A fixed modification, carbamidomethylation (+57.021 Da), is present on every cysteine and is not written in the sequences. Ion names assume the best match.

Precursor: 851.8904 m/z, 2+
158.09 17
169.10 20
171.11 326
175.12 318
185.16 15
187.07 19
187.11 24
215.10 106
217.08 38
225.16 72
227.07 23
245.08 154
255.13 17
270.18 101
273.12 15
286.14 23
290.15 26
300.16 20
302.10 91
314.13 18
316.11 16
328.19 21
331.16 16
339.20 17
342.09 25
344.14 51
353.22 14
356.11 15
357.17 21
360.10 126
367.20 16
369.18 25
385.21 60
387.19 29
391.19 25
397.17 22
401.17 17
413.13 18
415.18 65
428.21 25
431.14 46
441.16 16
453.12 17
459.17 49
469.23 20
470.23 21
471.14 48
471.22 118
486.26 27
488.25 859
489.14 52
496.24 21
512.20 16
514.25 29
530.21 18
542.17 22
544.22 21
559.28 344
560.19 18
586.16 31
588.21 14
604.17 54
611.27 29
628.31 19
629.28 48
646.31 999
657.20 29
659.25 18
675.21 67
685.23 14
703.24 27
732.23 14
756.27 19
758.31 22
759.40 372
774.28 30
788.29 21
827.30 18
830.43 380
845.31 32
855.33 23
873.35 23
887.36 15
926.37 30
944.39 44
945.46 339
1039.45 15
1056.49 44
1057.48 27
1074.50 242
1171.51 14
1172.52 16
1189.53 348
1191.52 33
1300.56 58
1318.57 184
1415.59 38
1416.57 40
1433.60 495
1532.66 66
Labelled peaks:
175.12 y1
290.15 y2
391.19 y3
488.25 y4
559.28 y5
646.31 y6
759.40 y7
830.43 y8
945.46 y9
1074.50 y10
1189.53 y11
1318.57 y12
1433.60 y13
1532.66 y14
171.11 b2
270.18 b3
385.21 b4
514.25 b5
873.35 b8
944.39 b9
1057.48 b10
158.09 y1-NH3
273.12 y2-NH3
470.23 y4-H2O
471.22 y4-NH3
628.31 y6-H2O
1056.49 y10-H2O
1171.51 y11-H2O
1300.56 y12-H2O
1415.59 y13-H2O
1416.57 y13-NH3
367.20 b4-H2O
496.24 b5-H2O
611.27 b6-H2O
855.33 b8-H2O
926.37 b9-H2O
1039.45 b10-H2O
169.10 AP internal
187.07 DA internal
187.11 VD-CO internal
215.10 VD internal
217.08 TD internal
227.07 DE-H2O internal
245.08 DE internal
300.16 DAI internal
314.13 PTD internal
316.11 EDA internal
328.19 LVD internal
342.09 DED-H2O internal
344.14 VDE internal
357.17 SAPT internal
360.10 DED internal
387.19 DAIS internal
431.14 DEDA internal
459.17 VDED internal
489.14 DEDE internal
1172.52 y11-H2O M+1
Putative peptide: GLVDEDEDAISAPTDR, confident
Monoisotopic mass: 1701.7693 Da
Error: -1.8 ppm
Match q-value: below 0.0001
From protein: DUF5655 domain-containing protein (SPO1925, Q5LS46)
Residues: 154-169
Protein's organism: Ruegeria pomeroyi
Observed mass: 1701.766 Da
Order not shown by the fragments: G1-L2

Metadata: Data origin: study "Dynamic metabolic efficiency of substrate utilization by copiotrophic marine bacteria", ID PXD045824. Species in the dataset: Alteromonas macleodii and Ruegeria pomeroyi DSS-3. Sample conditions: strain: DSS-3; material: cells; medium: acetate. Peptides were generated by digestion with trypsin. MS used: Orbitrap Fusion.